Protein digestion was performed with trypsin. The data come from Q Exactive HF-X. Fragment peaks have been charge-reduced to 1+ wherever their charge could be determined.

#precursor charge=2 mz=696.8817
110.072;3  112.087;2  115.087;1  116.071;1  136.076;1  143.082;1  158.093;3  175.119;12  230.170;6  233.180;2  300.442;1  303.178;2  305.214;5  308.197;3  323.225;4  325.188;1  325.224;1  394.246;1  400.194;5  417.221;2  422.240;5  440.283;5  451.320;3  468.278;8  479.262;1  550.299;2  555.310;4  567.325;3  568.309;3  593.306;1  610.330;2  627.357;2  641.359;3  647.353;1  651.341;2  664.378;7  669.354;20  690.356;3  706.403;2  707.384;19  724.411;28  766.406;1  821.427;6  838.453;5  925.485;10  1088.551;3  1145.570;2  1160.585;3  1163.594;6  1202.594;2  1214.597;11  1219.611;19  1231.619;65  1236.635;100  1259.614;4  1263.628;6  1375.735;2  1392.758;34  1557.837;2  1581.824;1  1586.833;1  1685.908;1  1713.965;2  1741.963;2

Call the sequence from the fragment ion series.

From precursor m/z 696.8817 and charge 2+, the neutral mass comes to 1391.749 Da.

In the y series, reading runs from the C-terminus and begins at water plus a proton (19.018):
y1 175.119: +156.101 = R
y 303.178: +128.059 = maybe Q, or A + G; order not shown
y 417.221: +114.043 = N
y 627.357: +210.136 = maybe L/I + P; order not shown
y 724.411: +97.054 = P
y 838.453: +114.042 = N
y 925.485: +87.032 = S
From the final y ion to the full peptide (MH+): 467.27 = Y with the terminal +304.21

b series, reading in from the N-terminus, initial value a proton (1.007):
b1 468.278: +467.271 = Y with the terminal +304.21
b2 555.310: +87.032 = S
b3 669.354: +114.044 = N
b4 766.406: +97.052 = P

Together the steps give (tmtpro)-YSNP(210.136 Da)N(128.059 Da)R, with each open stretch written as its mass.

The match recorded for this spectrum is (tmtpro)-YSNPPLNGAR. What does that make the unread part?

210.136 = PL (calculated 210.137)
128.059 = GA (calculated 128.059)
The whole peptide comes to 1391.748 Da, against 1391.749 measured.

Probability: 99%
Peak annotations: 175.12 is y1 +R | 303.18 is y3 +GA | 417.22 is y4 +N | 627.36 is y6 +PL | 724.41 is y7 +P | 838.45 is y8 +N | 925.49 is y9 +S | 468.28 is b1 +(tmtpro)-Y | 555.31 is b2 +S | 669.35 is b3 +N | 766.41 is b4 +P | 158.09 is y1-NH3 | 400.19 is y4-NH3 | 610.33 is y6-NH3 | 707.38 is y7-NH3 | 821.43 is y8-NH3 | 651.34 is b3-H2O | 440.28 is a1 | 641.36 is a3 | 1392.76 is parent | 308.20 is int. PPL | 325.19 is int. PLN | 422.24 is int. NPPL | 479.26 is int. PPLNG | 550.30 is int. PPLNGA | 112.09 is immonium R-NH3 | 136.08 is immonium Y | 305.21 is intact tag